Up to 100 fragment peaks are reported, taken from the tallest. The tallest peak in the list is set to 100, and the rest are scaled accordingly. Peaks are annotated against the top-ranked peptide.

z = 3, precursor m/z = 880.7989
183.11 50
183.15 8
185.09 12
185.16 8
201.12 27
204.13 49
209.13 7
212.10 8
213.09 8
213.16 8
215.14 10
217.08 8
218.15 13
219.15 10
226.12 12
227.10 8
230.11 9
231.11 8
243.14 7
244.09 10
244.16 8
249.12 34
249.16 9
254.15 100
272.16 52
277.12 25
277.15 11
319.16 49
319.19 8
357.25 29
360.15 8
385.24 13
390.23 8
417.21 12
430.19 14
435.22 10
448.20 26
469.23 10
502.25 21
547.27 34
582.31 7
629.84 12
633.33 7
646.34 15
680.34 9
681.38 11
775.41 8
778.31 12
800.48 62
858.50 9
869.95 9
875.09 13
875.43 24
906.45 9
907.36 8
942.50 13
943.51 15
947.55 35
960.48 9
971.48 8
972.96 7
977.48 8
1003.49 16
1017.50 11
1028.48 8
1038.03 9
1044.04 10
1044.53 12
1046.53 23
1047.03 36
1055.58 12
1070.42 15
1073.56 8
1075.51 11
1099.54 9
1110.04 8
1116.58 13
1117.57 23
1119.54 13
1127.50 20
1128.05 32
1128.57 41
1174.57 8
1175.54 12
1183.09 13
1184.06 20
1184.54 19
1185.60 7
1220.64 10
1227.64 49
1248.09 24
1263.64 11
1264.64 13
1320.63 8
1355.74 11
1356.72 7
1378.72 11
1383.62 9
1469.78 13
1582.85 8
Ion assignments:
218.15: y2+
319.19: y3+
390.23: y4+
800.48: y8+
947.55: y9+
646.34: y12++
1378.72: y13+
201.12: y2-NH3+
Assignment: RVHTQGPPEIFSDTQFPSLLATAK (probable)
Chemical formula: C119H186N32O36; Calculated mass: 2639.3708 Da; Mass error: +1.6 ppm; Explained intensity: 11%; Backbone bonds with an ion: 7 of 23; Protein match: Carnitine deficiency-associated gene expressed in ventricle 3 (CDV3, A0A671XH40); Species: Sparus aurata

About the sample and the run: The analysed material came from Sparus aurata. The sample: material: skin mucus; treatment: hypoxia. Digestion was done with trypsin. Instrument | Q Exactive.